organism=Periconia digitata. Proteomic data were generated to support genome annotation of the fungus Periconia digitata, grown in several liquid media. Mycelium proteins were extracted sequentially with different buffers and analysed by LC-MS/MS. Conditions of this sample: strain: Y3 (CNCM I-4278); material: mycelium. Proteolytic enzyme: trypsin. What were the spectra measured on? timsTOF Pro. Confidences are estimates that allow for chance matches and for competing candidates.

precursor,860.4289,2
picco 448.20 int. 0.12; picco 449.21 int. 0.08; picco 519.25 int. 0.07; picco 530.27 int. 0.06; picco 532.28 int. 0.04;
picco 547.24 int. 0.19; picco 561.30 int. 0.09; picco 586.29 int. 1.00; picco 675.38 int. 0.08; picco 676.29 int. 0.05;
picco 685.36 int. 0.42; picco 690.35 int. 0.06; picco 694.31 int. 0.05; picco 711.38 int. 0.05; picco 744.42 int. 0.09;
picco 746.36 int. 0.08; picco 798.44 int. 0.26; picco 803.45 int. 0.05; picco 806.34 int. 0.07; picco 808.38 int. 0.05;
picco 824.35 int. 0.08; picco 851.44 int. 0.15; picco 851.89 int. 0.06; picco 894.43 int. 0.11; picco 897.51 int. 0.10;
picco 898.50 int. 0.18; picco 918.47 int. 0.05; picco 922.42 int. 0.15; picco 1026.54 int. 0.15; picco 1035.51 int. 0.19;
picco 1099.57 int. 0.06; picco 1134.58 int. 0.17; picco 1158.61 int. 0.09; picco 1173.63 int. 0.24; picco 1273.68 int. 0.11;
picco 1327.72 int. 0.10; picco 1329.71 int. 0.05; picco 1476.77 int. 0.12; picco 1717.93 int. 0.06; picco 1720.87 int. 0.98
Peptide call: NEFGVFEVIVPGNNGK [0.99]
Modifications: none | Monoisotopic mass: 1718.8628 Da | Precursor mass error: -11.4 ppm | Intensity explained: 56% | Source protein: 1,4-alpha-glucan-branching enzyme (PDIGIT_LOCUS4141, A0A9W4U7Z1) | Residues: 112-127 | Species: Periconia digitata | Order not shown by the fragments: N1-E2, G4-V5, P11-K16
Peak identities:
m/z 586.29: y6
m/z 685.36: y7 +V
m/z 798.44: y8 +I
m/z 897.51: y9 +V
m/z 1026.54: y10 +E
m/z 1173.63: y11 +F
m/z 1329.71: y13 +GV
m/z 1476.77: y14 +F
m/z 547.24: b5
m/z 694.31: b6 +F
m/z 922.42: b8 +EV
m/z 1035.51: b9 +I
m/z 1134.58: b10 +V
m/z 806.34: b7-NH3
m/z 894.43: a8
m/z 851.44: prec-H2O++